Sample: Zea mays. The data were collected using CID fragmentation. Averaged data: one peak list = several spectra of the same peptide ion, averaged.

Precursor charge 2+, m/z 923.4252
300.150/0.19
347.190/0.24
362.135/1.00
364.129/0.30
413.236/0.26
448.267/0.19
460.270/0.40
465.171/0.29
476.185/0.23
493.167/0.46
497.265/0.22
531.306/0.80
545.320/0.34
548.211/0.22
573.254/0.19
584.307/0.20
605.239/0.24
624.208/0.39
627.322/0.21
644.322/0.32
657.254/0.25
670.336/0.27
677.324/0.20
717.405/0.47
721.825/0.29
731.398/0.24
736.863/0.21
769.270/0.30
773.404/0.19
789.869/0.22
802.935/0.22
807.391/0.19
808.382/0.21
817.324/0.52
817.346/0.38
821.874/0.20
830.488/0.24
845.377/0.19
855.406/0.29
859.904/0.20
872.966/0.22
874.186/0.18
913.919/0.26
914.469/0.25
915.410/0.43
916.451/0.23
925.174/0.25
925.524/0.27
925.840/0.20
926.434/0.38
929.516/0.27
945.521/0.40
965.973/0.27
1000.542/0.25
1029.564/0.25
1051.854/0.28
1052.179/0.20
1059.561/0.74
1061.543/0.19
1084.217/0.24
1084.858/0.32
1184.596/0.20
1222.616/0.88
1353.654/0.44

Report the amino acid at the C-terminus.
The residue is lysine (K).

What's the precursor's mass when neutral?
From (m/z − 1.00728) × 2 we get 1844.836 Da.

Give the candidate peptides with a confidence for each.
TMEMMYNDISVALEAK, firm, 99%

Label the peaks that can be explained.
- 347.190: y3
- 362.135: b3
- 413.236: internal VALE
- 460.270: y4
- 465.171: a4
- 493.167: b4
- 531.306: y5
- 624.208: b5
- 677.324: y12²⁺
- 717.405: y7
- 769.270: b6-H2O
- 807.391: y14²⁺
- 830.488: y8
- 945.521: y9
- 1059.561: y10
- 1222.616: y11
- 1353.654: y12

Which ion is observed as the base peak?
The signal at m/z 362.135 is annotated b3: the first 3 residues (TME), charge 1+.

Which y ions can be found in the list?
y3, y4, y5, y7, y8, y9, y10, y11, y12 and y14.

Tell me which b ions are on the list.
b3, b4 and b5.